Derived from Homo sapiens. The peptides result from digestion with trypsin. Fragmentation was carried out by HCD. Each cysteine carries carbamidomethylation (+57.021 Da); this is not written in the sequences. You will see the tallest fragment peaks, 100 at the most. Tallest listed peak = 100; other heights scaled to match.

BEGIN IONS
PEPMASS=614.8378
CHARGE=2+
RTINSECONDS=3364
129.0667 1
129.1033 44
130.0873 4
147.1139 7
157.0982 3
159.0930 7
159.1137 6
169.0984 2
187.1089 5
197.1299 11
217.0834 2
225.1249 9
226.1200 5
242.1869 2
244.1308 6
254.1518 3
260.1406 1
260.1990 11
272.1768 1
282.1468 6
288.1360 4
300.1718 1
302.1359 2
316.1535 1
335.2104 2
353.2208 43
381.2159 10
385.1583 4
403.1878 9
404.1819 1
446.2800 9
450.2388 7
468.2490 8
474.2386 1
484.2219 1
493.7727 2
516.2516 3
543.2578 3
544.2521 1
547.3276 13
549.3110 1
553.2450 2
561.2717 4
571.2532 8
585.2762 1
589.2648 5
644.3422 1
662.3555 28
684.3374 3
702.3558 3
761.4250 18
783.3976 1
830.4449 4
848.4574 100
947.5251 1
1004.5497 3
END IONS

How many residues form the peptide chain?
11 residues in total.

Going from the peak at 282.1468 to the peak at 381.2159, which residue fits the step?
Gap 99.0691: valine (V), residue mass 99.0684.

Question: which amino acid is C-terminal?
Lysine, symbol K.

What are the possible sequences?
(-17.03)-QIGVSVDTWLK
Chance of being right: 99%

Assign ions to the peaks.
147.11 y1 +K
260.20 y2 +L
446.28 y3 +W
547.33 y4 +T
662.36 y5 +D
761.43 y6 +V
848.46 y7 +S
947.53 y8 +V
1004.55 y9 +G
225.12 b2 +(-17.03)-QI
282.15 b3 +G
381.22 b4 +V
468.25 b5 +S
783.40 b8 +VDT
129.10 y1-H2O
130.09 y1-NH3
242.19 y2-H2O
644.34 y5-H2O
830.44 y7-H2O
493.77 y9-H2O++
450.24 b5-H2O
549.31 b6-H2O
197.13 a2
254.15 a3
353.22 a4
157.10 GV internal
159.11 VS-CO internal
169.10 VS-H2O internal
187.11 VS internal
217.08 DT internal
226.12 GVS-H2O internal
244.13 GVS internal
260.14 TW-CO internal
272.18 WL-CO internal
288.14 TW internal
300.17 WL internal
302.14 SVD internal
316.15 VDT internal
403.19 SVDT internal
516.25 DTWL internal
159.09 imm(W)